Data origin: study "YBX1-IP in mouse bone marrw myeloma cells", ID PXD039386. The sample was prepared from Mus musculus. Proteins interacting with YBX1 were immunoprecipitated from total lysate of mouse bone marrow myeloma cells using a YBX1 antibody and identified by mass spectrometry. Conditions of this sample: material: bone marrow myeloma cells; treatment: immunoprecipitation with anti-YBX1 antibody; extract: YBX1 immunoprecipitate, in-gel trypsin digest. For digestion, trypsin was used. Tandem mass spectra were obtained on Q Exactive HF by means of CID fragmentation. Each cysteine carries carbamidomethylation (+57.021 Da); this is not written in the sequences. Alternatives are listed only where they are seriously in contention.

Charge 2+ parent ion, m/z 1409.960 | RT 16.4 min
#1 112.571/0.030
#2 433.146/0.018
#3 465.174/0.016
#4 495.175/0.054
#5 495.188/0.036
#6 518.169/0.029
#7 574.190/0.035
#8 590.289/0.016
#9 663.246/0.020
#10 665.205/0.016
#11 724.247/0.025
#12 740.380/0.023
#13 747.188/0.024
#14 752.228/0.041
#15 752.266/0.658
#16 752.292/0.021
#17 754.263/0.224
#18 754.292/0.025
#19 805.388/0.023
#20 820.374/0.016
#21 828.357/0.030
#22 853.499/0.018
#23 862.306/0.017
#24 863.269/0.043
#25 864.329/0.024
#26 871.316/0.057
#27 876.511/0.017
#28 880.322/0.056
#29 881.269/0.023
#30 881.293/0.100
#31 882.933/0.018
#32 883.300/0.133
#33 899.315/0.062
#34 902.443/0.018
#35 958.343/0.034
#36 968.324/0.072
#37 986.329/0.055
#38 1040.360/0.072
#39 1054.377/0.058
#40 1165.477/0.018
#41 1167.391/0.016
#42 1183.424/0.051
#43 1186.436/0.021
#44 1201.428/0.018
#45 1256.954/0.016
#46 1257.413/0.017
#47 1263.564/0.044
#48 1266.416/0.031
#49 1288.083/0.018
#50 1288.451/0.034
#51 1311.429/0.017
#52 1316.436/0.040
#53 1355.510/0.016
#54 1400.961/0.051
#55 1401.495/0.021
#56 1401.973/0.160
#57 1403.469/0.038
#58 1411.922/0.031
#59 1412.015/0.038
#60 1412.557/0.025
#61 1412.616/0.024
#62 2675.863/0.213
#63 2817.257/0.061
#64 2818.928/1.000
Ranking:
1. (ac)-TGSCCGSFSSQSCGGGCCQPCCCR - confident, 99%
Modified residues: acetylation on the N-terminus
Intensity explained: 62%
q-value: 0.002
Taxon: Mus musculus
Neutral mass: 2817.905 Da
Stretches of unproven order: G2-S3, C4-G6, S10-Q11, C13-G15, G16-C17, P20-C21, C22-R24
Peak assignments: 495.175 [y3], 665.205 [b6], 752.228 [b7], 752.266 [y5], 880.322 [y6], 881.293 [b8-H2O], 899.315 [b8], 958.343 [a9], 968.324 [b9-H2O], 986.329 [b9], 1040.360 [y7], 1183.424 [b11-H2O], 1201.428 [b11], 1257.413 [y9], 1266.416 [y21^2+], 1288.451 [b12], 1400.961 [precursor-H2O^2+], 2675.863 [y23], 2818.928 [precursor]